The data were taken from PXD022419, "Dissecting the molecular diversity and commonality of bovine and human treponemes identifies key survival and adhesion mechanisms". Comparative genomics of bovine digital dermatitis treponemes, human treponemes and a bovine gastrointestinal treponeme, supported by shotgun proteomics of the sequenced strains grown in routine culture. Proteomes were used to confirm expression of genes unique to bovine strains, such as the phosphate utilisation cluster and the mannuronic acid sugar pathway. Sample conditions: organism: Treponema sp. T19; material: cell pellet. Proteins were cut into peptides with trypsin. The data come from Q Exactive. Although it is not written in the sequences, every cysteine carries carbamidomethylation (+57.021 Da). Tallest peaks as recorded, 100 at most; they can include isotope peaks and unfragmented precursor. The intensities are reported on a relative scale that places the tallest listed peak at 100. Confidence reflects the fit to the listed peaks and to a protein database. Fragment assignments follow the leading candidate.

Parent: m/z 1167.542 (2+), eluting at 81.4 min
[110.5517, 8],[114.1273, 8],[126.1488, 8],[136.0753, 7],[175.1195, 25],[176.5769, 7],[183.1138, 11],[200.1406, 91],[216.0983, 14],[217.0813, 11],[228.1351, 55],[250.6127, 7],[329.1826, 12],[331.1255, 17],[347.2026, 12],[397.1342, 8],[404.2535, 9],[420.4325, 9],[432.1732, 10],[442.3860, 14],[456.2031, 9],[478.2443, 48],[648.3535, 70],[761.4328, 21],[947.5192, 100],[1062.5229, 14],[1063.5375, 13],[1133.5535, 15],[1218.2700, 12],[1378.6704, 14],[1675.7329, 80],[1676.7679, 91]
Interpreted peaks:
y1: 175.1195
a2: 200.1406
internal-NT: 216.0983
internal-TD: 217.0813
b2: 228.1351
b3: 329.1826
internal-TDN: 331.1255
y3: 347.2026
internal-TDNT: 432.1732
y4: 478.2443
y6: 648.3535
y7: 761.4328
y8: 947.5192
y9: 1062.5229
Possible peptides:
1) NITDNTPSNDEADWIGIMATR [0.90]
Mods: none; Calculated monoisotopic mass: 2333.0594 Da; Cleavages seen: 9 of 20; Protein: Uridylate kinase (HMPREF9195_01489, A0AA87NPX6); Precursor neutral mass: 2333.069 Da; Order not fixed by the main ion series: N1-I2, D4-A12, G16-I17, A19-T20